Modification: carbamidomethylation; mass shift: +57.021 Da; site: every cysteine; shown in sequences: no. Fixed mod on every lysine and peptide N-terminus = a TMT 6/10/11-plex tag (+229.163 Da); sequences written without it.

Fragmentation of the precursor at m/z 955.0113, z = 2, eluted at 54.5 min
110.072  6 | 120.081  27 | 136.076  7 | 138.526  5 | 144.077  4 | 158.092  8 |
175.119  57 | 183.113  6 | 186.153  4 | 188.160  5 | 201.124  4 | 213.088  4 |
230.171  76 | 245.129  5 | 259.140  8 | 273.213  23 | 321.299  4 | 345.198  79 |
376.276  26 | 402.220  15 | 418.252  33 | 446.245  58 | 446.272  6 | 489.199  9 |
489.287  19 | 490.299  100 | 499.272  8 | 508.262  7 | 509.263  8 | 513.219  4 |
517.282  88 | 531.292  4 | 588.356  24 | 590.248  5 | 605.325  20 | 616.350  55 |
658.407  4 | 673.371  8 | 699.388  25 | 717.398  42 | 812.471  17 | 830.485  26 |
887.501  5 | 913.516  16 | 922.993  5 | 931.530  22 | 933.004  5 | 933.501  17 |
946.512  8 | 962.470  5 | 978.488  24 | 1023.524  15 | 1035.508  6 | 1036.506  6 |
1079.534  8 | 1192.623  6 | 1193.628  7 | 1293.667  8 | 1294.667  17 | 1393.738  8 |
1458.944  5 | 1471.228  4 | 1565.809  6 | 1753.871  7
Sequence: DTAVTLTPFEDTLTR
Confidence: 0.99
PTMs: only the fixed ones | Formula: C81[13C]4H138N19[15N]O29 | Mass error: +2.0 ppm | Bonds covered: 10 of 14 | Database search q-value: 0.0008 | Source protein: Trimeric intracellular cation channel type B (Tmem38b, Q9DAV9) | Species: Mus musculus | Neutral mass: 1908.008 Da | Order taken from the database: P8-E10, T12-T14
Assignments: {"175.119": "y1 +R", "490.299": "y4 +TLT", "605.325": "y5 +D", "978.488": "y8 +PFE", "1079.534": "y9 +T", "1192.623": "y10 +L", "1293.667": "y11 +T", "345.198": "b1 +D", "446.245": "b2 +T", "517.282": "b3 +A", "616.350": "b4 +V", "717.398": "b5 +T", "830.485": "b6 +L", "931.530": "b7 +T", "158.092": "y1-17", "259.140": "y2-17", "499.272": "b3-18", "699.388": "b5-18", "812.471": "b6-18", "913.516": "b7-18", "418.252": "a2", "489.287": "a3", "588.356": "a4", "183.113": "VT-18 internal", "201.124": "VT internal", "245.129": "PF internal", "489.199": "PFED internal", "590.248": "PFEDT internal", "120.081": "imm(F)", "230.171": "whole tag", "1193.628": "y10 isotope"}

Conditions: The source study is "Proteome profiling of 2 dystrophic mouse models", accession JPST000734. The sample comes from Mus musculus. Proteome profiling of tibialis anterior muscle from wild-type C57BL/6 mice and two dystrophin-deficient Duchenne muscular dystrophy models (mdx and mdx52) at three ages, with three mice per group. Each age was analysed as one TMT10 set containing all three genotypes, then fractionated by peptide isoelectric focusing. Recorded for this sample: strain: C57BL/6 background; material: tibialis anterior muscle; health: mixed: healthy and Duchenne muscular dystrophy models; time: 80 weeks of age; multiplexed genotypes: wild type, mdx, mdx52 (3 mice each); fraction: IEF fraction 02. Enzyme used for proteolysis: trypsin. Instrument: Q Exactive; fragmentation: HCD.